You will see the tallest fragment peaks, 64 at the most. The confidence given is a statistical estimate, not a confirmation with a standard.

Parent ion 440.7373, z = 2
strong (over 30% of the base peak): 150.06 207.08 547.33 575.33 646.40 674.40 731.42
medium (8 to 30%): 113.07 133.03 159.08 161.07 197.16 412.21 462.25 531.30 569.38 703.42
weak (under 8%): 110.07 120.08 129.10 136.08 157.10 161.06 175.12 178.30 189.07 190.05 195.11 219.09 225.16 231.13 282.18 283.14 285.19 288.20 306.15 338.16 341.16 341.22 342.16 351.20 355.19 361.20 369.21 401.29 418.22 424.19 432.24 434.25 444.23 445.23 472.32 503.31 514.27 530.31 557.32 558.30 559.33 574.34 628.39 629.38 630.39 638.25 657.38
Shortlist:
  RGFTLVGM (confidence 0.99)
Molecular formula: C39H65N11O10S | Precursor error: -4.1 ppm | Share of listed intensity explained: 72% | Cleavages seen: 5 of 7 | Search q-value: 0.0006 | From protein: Nucleoside diphosphate kinase, mitochondrial (NME4, O00746) | Location: 64-71 | Organism: Homo sapiens | Neutral mass: 879.460 Da | Peptide ends: one end was not made by the enzyme | Order not shown by the fragments: R1-F3
Fragment matches: 150.06 y1; 207.08 y2; 306.15 y3; 361.20 b3; 462.25 b4; 575.33 b5; 674.40 b6; 731.42 b7; 189.07 y2-H2O; 444.23 b4-H2O; 557.32 b5-H2O; 558.30 b5-NH3; 434.25 a4; 547.33 a5; 646.40 a6; 703.42 a7; 129.10 internal VG-CO; 157.10 internal VG; 120.08 F immonium

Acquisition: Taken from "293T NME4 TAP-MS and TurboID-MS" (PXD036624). Biological source: Homo sapiens. Conditions of this sample: strain: HEK293T; material: cells; treatment: bait: NME4. Proteins were proteolysed with trypsin. Acquisition: HCD on Q Exactive HF.